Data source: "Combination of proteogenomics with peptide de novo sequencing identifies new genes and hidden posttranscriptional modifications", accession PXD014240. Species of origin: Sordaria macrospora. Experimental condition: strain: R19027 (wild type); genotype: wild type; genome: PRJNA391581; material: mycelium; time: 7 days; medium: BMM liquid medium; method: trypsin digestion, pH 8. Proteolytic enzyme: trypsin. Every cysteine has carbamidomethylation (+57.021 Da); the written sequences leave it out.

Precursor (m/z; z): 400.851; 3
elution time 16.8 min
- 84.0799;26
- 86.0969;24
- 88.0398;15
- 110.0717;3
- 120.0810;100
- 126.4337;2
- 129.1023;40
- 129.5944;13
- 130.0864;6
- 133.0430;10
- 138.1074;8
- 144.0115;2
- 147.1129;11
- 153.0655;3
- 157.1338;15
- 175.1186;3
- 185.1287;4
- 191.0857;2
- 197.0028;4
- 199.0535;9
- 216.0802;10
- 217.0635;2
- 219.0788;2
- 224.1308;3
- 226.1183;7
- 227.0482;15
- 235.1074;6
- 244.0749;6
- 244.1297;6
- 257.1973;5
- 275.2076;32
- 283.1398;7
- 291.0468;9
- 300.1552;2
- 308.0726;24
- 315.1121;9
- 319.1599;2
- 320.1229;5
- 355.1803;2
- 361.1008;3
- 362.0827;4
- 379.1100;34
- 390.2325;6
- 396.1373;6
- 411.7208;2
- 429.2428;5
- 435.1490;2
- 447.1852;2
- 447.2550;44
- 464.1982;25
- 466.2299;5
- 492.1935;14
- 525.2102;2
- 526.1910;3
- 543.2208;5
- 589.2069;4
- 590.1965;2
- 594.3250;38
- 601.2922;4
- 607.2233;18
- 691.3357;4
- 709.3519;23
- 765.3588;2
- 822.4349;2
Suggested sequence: CM[Oxidation]AIDFGDKK (firm)
Mods: oxidation on M2
Elemental formula: C50H81N13O17S2
Backbone bonds with an ion: 8 of 9
Precursor neutral mass: 1199.531 Da
Order taken from the database: C1-M2
Peak labels: 120.08 immonium F; 447.26 y4; 129.10 y1-H2O; 594.33 y5; 379.11 b3; 275.21 y2; 84.08 immonium K-NH3; 464.20 a4; 308.07 b2; 86.10 immonium L/I; 709.35 y6; 607.22 b5; 157.13 internal AI-CO; 88.04 immonium D; 492.19 b4; 129.59 y2-NH3++; 147.11 y1; 133.04 a1; 315.11 b3-CH4SO; 138.11 y2++; 244.07 b2-CH4SO; 130.09 y1-NH3; 390.23 y3; 244.13 internal DK; 543.22 b5-CH4SO; 320.12 internal DFG; 257.20 y2-H2O; 429.24 y4-H2O; 185.13 internal AI; 589.21 b5-H2O; 691.34 y6-H2O; 224.13 y4++; 361.10 b3-H2O; 822.43 y7; 355.18 y6++; 300.16 internal AID; 411.72 y7++; 435.15 internal DFGD; 219.08 internal M[Oxidation]A; 191.09 internal M[Oxidation]A-CO